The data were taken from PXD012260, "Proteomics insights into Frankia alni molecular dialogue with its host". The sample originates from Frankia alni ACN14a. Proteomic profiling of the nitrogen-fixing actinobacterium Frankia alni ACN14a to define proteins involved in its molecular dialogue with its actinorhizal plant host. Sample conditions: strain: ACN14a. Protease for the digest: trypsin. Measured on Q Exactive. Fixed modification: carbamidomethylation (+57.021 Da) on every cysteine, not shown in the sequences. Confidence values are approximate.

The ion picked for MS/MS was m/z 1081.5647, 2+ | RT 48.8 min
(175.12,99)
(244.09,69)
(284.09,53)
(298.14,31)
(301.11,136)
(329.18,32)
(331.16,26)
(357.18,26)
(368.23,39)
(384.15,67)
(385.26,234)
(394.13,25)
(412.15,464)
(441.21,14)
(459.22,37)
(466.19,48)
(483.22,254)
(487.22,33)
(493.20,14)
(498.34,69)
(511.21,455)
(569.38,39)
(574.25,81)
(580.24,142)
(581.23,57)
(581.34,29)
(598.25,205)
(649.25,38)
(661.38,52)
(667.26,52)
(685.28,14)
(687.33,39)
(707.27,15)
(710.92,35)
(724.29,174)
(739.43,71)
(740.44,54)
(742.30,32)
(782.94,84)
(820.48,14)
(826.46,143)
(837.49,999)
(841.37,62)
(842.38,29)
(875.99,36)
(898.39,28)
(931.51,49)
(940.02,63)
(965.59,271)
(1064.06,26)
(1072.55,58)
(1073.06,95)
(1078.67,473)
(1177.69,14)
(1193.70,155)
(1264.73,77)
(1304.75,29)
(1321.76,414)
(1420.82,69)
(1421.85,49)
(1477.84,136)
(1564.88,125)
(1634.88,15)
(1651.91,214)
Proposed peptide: (pyro)-QGDQVSSGVGADIKPGNALPLR
ID confidence: secure, 99%
Modifications: cyclisation to pyroglutamate on the N-terminus
Elemental formula: C92H152N28O32
Precursor mass error: +1.0 ppm
Explained intensity: 91%
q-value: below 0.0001
Source protein: Large ribosomal subunit protein uL2 (rplB, Q0RRR8)
Location: 112-133
Species: Frankia alni
Annotation: {"y1 +R": 175.12, "y3 +PL": 385.26, "y4 +L": 498.34, "y5 +A": 569.38, "y7 +GN": 740.44, "y8 +P": 837.49, "y9 +K": 965.59, "y10 +I": 1078.67, "y11 +D": 1193.70, "y12 +A": 1264.73, "y13 +G": 1321.76, "y13²⁺": 661.38, "y14 +V": 1420.82, "y14²⁺": 710.92, "y15 +G": 1477.84, "y15²⁺": 739.43, "y16 +S": 1564.88, "y16²⁺": 782.94, "y17 +S": 1651.91, "y17²⁺": 826.46, "y18²⁺ +V": 875.99, "y19²⁺ +Q": 940.02, "b3 +(pyro)-QGD": 284.09, "b4 +Q": 412.15, "b5 +V": 511.21, "b6 +S": 598.25, "b7 +S": 685.28, "b8 +G": 742.30, "b9 +V": 841.37, "b10 +G": 898.39, "y3-NH3": 368.23, "y17-NH3": 1634.88, "y19-NH3²⁺": 931.51, "b4-H2O": 394.13, "b5-H2O": 493.20, "b6-H2O": 580.24, "b7-H2O": 667.26, "b8-H2O": 724.29, "a4": 384.15, "a5": 483.22, "prec-H2O²⁺": 1072.55, "prec-NH3²⁺": 1073.06, "int. DQ": 244.09, "int. GDQ": 301.11, "int. VSSG": 331.16, "int. GADI": 357.18}